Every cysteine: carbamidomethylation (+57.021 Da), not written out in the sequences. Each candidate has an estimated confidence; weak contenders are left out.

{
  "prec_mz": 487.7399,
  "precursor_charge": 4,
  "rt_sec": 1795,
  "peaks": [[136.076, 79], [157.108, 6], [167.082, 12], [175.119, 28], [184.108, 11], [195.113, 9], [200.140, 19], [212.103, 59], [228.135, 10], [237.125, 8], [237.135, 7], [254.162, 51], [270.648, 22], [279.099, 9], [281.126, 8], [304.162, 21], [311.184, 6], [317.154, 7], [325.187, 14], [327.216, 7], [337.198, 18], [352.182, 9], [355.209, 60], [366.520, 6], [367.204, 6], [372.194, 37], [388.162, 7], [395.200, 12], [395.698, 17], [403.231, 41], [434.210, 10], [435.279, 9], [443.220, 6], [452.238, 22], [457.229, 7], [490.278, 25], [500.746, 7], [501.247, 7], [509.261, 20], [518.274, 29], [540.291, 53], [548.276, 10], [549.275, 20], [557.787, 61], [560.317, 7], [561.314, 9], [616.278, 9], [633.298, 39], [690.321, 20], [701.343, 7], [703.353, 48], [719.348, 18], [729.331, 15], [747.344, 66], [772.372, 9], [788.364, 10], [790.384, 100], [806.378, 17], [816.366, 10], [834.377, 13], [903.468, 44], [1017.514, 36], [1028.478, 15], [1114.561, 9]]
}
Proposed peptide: RPTYDGGSPNLSYHVER
Reliability: confident, 99%
Also possible: nothing close
Modifications: none | Chemical formula: C84H126N26O28 | Precursor error: +3.6 ppm | Bond coverage: 15 of 16 | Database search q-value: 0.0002 | Neutral mass: 1946.930 Da | Stretches of unproven order: R1-P2
Ion assignments: {"y6+": 790.384, "immonium Y": 136.076, "b7+": 747.344, "y9++": 557.787, "b3+": 355.209, "int(PN)": 212.103, "y4+": 540.291, "b2+": 254.162, "y5+": 703.353, "y7+": 903.468, "y3+": 403.231, "b5+": 633.298, "y9+++": 372.194, "y8+": 1017.514, "b4+": 518.274, "y1+": 175.119, "a4+": 490.278, "y4++": 270.648, "y7++": 452.238, "y2+": 304.162, "b6+": 690.321, "y8++": 509.261, "y9-NH3++": 549.275, "int(NL-CO)": 200.140, "b3-H2O+": 337.198, "a7+": 719.348, "a8+": 806.378, "y6++": 395.698, "b7-H2O+": 729.331, "int(PNL)": 325.187, "b8+": 834.377, "int(PN-CO)": 184.108, "b8-H2O+": 816.366, "y14-H2O++": 788.364, "int(NL)": 228.135, "int(YD)": 279.099, "b5-NH3+": 616.278, "y5++": 352.182, "y6-H2O+": 772.372, "y9+": 1114.561, "b2-NH3+": 237.135, "b4-NH3+": 501.247, "y8-NH3++": 500.746, "a3+": 327.216, "int(SYH)": 388.162, "b5++": 317.154, "y1-H2O+": 157.108}

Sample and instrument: Source organism: Sus scrofa domesticus. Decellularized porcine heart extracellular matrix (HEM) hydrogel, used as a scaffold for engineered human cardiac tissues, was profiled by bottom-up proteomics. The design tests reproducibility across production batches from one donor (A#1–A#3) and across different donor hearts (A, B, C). Cleaved with trypsin. How were the spectra acquired? On Q Exactive HF, using HCD.